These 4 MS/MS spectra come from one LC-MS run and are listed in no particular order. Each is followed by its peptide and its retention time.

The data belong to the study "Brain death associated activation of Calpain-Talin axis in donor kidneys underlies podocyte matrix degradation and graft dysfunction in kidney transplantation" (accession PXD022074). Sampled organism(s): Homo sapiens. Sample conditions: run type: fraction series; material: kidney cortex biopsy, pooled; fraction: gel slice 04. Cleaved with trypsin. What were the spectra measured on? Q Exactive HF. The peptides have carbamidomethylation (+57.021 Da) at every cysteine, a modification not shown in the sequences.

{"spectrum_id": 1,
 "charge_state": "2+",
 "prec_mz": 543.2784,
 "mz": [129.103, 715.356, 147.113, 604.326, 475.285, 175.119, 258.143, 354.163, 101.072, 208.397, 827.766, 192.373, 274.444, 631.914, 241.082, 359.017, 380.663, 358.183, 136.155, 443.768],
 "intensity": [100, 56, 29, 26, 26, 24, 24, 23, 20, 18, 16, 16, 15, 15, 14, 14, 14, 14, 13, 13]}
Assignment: [Gln->pyro-Glu]-QELQEAKEK (prob. 99%)
Assigned peaks: y1 147.113, y4 475.285, y5 604.326, b2 241.082, b3 354.163, y1-18 129.103, y2-18 258.143, y6-17 715.356, y6-17(2+) 358.183, Imm-Q 101.072
Recorded at 25.6 min

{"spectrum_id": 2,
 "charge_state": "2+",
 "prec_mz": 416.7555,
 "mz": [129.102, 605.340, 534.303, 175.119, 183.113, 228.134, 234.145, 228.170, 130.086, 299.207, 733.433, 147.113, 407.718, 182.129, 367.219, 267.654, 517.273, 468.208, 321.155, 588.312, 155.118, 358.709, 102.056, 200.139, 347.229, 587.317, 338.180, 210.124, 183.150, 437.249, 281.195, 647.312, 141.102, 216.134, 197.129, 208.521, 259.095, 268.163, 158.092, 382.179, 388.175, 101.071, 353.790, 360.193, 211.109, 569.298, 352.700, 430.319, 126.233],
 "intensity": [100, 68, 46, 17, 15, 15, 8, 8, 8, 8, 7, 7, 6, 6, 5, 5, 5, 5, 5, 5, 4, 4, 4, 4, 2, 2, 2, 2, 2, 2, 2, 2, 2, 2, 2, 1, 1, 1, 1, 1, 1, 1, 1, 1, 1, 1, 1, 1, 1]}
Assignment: VKAPVYR (prob. 99%)
Assigned peaks: y1 175.119, y2 338.180, y3 437.249, y4 534.303, y4(2+) 267.654, y5 605.340, y6 733.433, y6(2+) 367.219, b2 228.170, b3 299.207, y1-17 158.092, y2-17 321.155, y4-17 517.273, y5-17 588.312, y6-17(2+) 358.709, b3-18 281.195, internal PV 197.129, internal KA 200.139, internal APV 268.163, internal PVY 360.193
Recorded at 23.9 min

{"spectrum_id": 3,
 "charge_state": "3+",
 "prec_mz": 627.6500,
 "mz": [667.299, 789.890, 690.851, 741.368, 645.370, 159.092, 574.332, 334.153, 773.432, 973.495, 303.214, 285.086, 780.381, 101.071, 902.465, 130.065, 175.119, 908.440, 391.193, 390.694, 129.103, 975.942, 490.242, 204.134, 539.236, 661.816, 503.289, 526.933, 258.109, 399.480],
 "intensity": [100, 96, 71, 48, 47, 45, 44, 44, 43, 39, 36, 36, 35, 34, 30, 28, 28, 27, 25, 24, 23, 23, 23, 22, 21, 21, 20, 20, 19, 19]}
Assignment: HLCQQLQAEQAAAEKR (prob. 99%)
Assigned peaks: y1 175.119, y2 303.214, y4 503.289, y5 574.332, y6 645.370, y7 773.432, y8 902.465, y9 973.495, b4 539.236, b5 667.299, b5(2+) 334.153, b6 780.381, b6(2+) 390.694, b7 908.440, b8(2+) 490.242, internal EQ 258.109, Imm-Q 101.071
Recorded at 30.8 min

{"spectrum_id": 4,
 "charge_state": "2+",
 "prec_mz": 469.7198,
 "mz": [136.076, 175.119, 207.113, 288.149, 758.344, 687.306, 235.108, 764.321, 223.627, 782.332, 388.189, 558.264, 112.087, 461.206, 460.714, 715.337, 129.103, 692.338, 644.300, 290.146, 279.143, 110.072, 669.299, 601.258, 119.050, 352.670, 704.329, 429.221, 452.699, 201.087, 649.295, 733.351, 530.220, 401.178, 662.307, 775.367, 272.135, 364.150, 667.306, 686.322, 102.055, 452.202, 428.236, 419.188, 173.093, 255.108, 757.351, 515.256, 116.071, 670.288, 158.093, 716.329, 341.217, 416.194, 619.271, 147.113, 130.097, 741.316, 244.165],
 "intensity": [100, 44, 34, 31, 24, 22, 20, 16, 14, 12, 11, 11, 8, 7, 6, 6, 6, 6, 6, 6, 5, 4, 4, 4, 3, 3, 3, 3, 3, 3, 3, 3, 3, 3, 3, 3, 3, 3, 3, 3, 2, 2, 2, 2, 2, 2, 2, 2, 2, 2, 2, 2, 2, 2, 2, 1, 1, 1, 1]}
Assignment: YAEERDR (prob. 95%)
Assigned peaks: y1 175.119, y2 290.146, y4(2+) 288.149, y5 704.329, y5(2+) 352.670, y6 775.367, y6(2+) 388.189, b2 235.108, b3 364.150, b5 649.295, b6 764.321, y1-17 158.093, y2-18 272.135, y3-18 428.236, y3-17 429.221, y4-17 558.264, y4-18(2+) 279.143, y5-18 686.322, y5-17 687.306, y6-17 758.344, a2 207.113, prec-18(2+) 460.714, prec-17(2+) 461.206, internal AE-28 173.093, internal AE 201.087, internal ERD 401.178, internal EERD 530.220, Imm-E 102.055, Imm-R-17 112.087, Imm-Y 136.076
Recorded at 19.0 min